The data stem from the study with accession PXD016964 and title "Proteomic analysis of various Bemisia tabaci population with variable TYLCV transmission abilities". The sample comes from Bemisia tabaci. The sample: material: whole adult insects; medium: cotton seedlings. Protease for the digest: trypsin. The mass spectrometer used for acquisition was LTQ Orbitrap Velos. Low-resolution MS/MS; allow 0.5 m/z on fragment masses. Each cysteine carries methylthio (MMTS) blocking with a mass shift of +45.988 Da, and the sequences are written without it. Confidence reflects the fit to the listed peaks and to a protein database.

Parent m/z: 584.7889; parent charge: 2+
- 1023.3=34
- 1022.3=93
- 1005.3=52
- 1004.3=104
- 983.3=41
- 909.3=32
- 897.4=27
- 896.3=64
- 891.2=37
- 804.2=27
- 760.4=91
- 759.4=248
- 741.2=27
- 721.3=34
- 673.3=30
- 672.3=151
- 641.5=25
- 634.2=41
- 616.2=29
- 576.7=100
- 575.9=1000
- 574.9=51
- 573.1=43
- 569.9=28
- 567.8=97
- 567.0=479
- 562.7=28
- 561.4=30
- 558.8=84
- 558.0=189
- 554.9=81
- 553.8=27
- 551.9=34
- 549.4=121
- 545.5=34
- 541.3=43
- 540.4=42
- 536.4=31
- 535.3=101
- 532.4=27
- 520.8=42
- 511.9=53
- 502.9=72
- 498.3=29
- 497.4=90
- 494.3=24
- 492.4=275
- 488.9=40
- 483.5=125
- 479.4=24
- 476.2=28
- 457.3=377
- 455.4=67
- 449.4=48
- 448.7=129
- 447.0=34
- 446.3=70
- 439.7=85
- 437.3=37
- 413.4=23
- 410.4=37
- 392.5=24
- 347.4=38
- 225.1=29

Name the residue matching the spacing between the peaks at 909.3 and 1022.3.
Between the peaks lies a gap of 113.0, matching leucine or isoleucine (L/I), for which the residue mass is 113.1.

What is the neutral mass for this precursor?
In daltons, 1167.563, from (m/z − 1.00728) × 2.

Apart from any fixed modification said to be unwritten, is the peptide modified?
No reportable modification.

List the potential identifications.
ANSHSHSTSIK (confidence 99%)

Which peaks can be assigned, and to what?
m/z 575.9: p-H2O^2
m/z 492.4: y9^2
m/z 759.4: y7
m/z 672.3: y6
m/z 448.7: y8^2
m/z 483.5: y9-H2O^2
m/z 549.4: y10^2
m/z 1004.3: b10-H2O
m/z 535.3: y5
m/z 1022.3: b10
m/z 760.4: y7+i
m/z 497.4: b5
m/z 439.7: y8-H2O^2
m/z 896.3: y8
m/z 983.3: y9
m/z 634.2: b6
m/z 891.2: b9-H2O
m/z 1023.3: b10+i
m/z 721.3: b7
m/z 909.3: b9
m/z 536.4: y5+i
m/z 673.3: y6+i
m/z 616.2: b6-H2O
m/z 498.3: b5+i
m/z 897.4: y8+i
m/z 804.2: b8-H2O

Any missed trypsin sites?
Zero missed sites.

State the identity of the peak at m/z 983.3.
m/z 983.3 represents y9, namely the last 9 residues (SHSHSTSIK), charge 1+.

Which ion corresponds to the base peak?
m/z 575.9 = p-H2O^2; the whole peptide after loss of water.

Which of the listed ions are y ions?
y5, y6, y7, y8, y9 and y10.